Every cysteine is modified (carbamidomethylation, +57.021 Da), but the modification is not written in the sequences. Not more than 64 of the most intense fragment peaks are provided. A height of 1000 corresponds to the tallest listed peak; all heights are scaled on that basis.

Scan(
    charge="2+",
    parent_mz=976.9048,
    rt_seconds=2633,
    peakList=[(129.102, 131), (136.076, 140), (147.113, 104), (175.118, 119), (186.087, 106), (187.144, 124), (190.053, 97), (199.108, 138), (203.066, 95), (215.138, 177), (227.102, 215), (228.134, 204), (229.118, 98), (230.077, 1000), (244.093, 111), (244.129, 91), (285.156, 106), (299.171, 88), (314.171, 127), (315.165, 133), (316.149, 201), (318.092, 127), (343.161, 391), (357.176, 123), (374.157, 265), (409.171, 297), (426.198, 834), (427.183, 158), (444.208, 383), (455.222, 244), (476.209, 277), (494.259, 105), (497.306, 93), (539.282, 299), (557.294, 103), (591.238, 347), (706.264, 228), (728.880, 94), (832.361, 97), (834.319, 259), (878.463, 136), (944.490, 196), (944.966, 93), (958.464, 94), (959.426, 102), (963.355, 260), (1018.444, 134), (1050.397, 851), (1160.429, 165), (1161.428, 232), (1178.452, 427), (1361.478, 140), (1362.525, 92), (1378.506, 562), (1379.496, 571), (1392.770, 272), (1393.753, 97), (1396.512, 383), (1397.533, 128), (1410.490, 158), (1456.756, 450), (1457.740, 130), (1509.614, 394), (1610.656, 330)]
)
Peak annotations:
  187.14 internal LT-28
  215.14 internal LT
  228.13 internal NL
  230.08 b2
  244.09 internal QD
  315.17 a3
  343.16 b3
  426.20 b4-18
  427.18 b4-17
  444.21 b4
  476.21 y4
  539.28 b5-18
  557.29 b5
  591.24 y5
  706.26 y6
  834.32 y7
  963.36 y8
  1050.40 y9
  1161.43 y10-17
  1178.45 y10
  1378.51 y11-18
  1379.50 y11-17
  1396.51 y11
  1509.61 y12
  1610.66 y13
Candidate sequences:
- DNLTLW(diox)QSEQDDRDGE: fairly confident
Monoisotopic mass: 1951.8032 Da | Error: -4.2 ppm | Bonds covered: 11 of 15 | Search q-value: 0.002 | Observed mass: 1951.795 Da | Residues whose order the peaks leave open: D1-N2, R13-E16

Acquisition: Enzyme used for proteolysis: trypsin. The technique used to fragment the peptides was HCD.